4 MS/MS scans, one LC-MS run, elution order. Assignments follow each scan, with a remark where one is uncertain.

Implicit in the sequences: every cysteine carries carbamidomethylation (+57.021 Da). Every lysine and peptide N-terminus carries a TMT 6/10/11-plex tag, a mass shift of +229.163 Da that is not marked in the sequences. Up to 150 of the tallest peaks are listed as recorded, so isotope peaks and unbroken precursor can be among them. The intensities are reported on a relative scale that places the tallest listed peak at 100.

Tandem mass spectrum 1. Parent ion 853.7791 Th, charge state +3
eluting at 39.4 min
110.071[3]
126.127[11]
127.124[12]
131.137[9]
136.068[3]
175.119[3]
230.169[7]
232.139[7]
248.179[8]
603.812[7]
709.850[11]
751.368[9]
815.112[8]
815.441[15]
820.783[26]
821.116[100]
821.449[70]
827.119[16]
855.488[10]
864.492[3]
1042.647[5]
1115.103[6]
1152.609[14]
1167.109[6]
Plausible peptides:
  CLIKS[Phospho]PDRLADINYEGR via the M+1 peak	very likely, 90%
Theoretical neutral mass: 2557.3130 Da | Matched intensity: 80% | Cleavages seen: 5 of 16
Peak annotations:
mz,ion
821.116,precursor-H3PO4(3+) isotope
821.449,precursor-H3PO4(3+) 2nd isotope
820.783,precursor-H3PO4(3+)
127.124,reporter
126.127,reporter
709.850,y12(2+)
855.488,b11-H3PO4(2+)
751.368,y6
131.137,reporter
603.812,y10(2+)
230.169,intact tag
232.139,y2
1115.103,b15-H3PO4(2+)
1042.647,b5-H3PO4
175.119,y1

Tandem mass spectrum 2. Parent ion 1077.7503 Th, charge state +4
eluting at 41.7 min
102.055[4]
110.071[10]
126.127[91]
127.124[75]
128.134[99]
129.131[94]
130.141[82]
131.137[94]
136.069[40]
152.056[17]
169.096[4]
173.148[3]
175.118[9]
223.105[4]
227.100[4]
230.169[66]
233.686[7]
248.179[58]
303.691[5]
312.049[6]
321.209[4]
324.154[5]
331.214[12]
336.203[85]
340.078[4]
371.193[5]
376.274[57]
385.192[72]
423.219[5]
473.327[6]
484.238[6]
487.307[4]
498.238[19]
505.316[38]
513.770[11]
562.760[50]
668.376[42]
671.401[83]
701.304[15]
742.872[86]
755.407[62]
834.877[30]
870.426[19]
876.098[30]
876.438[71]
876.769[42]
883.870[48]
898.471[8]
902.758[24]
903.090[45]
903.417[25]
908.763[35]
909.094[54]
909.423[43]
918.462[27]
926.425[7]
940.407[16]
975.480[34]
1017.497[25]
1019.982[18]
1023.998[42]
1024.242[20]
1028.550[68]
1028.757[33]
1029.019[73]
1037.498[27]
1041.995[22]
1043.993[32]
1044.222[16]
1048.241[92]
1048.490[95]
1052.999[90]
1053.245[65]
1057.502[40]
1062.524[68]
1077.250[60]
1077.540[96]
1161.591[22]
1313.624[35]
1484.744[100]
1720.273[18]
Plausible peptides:
  TTRT[Phospho]PEEGGYSYDISEKTTS[Phospho]PPEVSGYSYEK via the M+2 peak	likely, 65%
  TT[Phospho]RTPEEGGYSYDISEKTTS[Phospho]PPEVSGYSYEK via the M+2 peak	long shot, 15%
  TTRT[Phospho]PEEGGYSYDISEKT[Phospho]TSPPEVSGYSYEK via the M+2 peak	long shot, 5%
  TTRT[Phospho]PEEGGYSYDIS[Phospho]EKTTSPPEVSGYSYEK via the M+2 peak	long shot, 5%
These differ only in where the modification sits.
Peak annotations (top candidate):
mz,ion
1484.744,y11
128.134,reporter
131.137,reporter
129.131,reporter
126.127,reporter
742.872,y11(2+)
336.203,b4-H3PO4(2+)
671.401,b4-H3PO4
130.141,reporter
127.124,reporter
385.192,b4(2+)
1062.524,y7
230.169,intact tag
755.407,y4
1077.250,precursor(4+)
376.274,y1
562.760,b7(2+)
883.870,b13(2+)
668.376,y3
505.316,y2
975.480,y6
834.877,b13-H3PO4(2+)
918.462,y5
1161.591,y8
498.238,b6(2+)
940.407,b14(2+)
701.304,b10(2+)
331.214,b1
513.770,b7-H3PO4(2+)
423.219,internal-PPEV
324.154,internal-PPE
487.307,y2-H2O
227.100,internal-PE
102.055,immonium E

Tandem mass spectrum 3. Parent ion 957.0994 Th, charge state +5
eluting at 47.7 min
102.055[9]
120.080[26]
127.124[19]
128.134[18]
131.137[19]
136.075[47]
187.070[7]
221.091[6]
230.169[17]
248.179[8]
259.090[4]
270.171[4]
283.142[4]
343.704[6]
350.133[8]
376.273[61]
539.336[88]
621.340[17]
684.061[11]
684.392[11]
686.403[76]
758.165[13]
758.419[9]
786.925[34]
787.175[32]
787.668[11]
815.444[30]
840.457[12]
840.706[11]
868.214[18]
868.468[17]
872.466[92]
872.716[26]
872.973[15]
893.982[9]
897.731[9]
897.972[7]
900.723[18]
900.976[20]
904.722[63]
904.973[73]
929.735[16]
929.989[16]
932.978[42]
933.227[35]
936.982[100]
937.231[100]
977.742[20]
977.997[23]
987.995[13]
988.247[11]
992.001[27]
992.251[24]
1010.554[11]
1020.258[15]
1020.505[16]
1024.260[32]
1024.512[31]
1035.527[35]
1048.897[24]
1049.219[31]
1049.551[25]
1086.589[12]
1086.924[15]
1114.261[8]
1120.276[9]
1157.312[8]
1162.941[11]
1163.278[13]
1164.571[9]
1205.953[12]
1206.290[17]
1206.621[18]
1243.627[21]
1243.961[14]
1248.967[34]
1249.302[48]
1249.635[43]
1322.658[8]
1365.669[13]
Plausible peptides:
  YIDQEELN[Deamidated]KTKPIWTRNPDDITQEEYGEFYK via the M+1 peak	long shot, 35%
  YIDQEELNKTKPIWTRNPDDITQEEYGEFYK via the M+2 peak	long shot, 35%
  YIDQEELNKTKPIWTRN[Deamidated]PDDITQEEYGEFYK via the M+1 peak	long shot, 10%
  YIDQ[Deamidated]EELNKTKPIWTRNPDDITQEEYGEFYK via the M+1 peak	long shot, 5%
  something unlisted	long shot, 15%
Either deamidation, or the instrument picked a heavier isotope.
Peak annotations (top candidate):
mz,ion
872.466,y5
539.336,y2
686.403,y3
376.273,y1
136.075,immonium Y
1035.527,y6
815.444,y4
120.080,immonium F
131.137,reporter
127.124,reporter
128.134,reporter
621.340,b3
230.169,intact tag
1365.669,y20(2+)
1164.571,y7
102.055,immonium E
350.133,internal-EYG
343.704,y3(2+)
270.171,y2(2+)

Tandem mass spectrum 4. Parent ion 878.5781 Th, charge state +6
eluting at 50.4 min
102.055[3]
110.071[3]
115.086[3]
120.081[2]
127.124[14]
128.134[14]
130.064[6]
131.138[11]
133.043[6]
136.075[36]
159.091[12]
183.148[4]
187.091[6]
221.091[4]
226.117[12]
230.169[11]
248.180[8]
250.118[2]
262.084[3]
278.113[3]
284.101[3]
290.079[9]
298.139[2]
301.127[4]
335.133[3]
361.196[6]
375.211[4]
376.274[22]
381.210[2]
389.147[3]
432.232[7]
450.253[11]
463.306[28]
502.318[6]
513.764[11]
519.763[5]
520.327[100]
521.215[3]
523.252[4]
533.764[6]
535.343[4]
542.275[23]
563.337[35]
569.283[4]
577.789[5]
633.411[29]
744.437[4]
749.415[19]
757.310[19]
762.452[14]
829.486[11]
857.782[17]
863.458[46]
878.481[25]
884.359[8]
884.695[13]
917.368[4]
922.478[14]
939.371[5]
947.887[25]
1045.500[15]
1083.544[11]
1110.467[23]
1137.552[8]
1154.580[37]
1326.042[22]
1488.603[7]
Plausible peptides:
  GYIWNYGAIPQTWEDPGHNDKHTGCCGDNDPIDVCEIGSK via the M+3 peak	long shot, 30%
  GYIWNYGAIPQTWEDPGHNDKHTGCCGDN[Deamidated]DPIDVCEIGSK via the M+2 peak	long shot, 25%
  GYIWNYGAIPQTWEDPGHN[Deamidated]DKHTGCCGDNDPIDVCEIGSK via the M+2 peak	long shot, 25%
  GYIWNYGAIPQ[Deamidated]TWEDPGHNDKHTGCCGDNDPIDVCEIGSK via the M+2 peak	long shot, 5%
Either deamidation, or the instrument picked a heavier isotope.
Peak annotations (top candidate):
mz,ion
520.327,y3
863.458,b5
1154.580,b8
136.075,immonium Y
563.337,b3
633.411,y4
463.306,y2
376.274,y1
757.310,internal-PQTWED
749.415,b4
128.134,reporter
762.452,y5
127.124,reporter
922.478,y6
159.091,immonium W
226.117,internal-PQ
1083.544,b7
230.169,intact tag
131.138,reporter
450.253,b2
290.079,internal-CE
1137.552,b8-NH3
133.043,immonium C(cam)
502.318,y3-H2O
221.091,internal-YG
744.437,y5-H2O
535.343,a3
301.127,internal-WN
521.215,internal-WNYG
102.055,immonium E
278.113,internal-NY
335.133,internal-NYG
262.084,internal-CE-CO
110.071,immonium H
389.147,internal-VCE
250.118,internal-NY-CO

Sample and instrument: The sample under study is from Homo sapiens. The study compares two structurally related multi-kinase inhibitors, foretinib and cabozantinib, in lung cancer cells to explain their different anticancer activity. This dataset holds IMAC phosphoproteomics of H1155 cells treated with either drug or DMSO in duplicate, with all six samples combined in one TMT 6-plex pool and split into fractions. Experimental condition: strain: NCI-H1155; material: cells; health: lung cancer cell line; dose: 1 µM; time: 3 h; extract: IMAC phosphopeptide enrichment; tmt channels: DMSO vehicle, foretinib, cabozantinib (duplicates each). Proteins were subjected to digestion with trypsin. Source instrument: Q Exactive.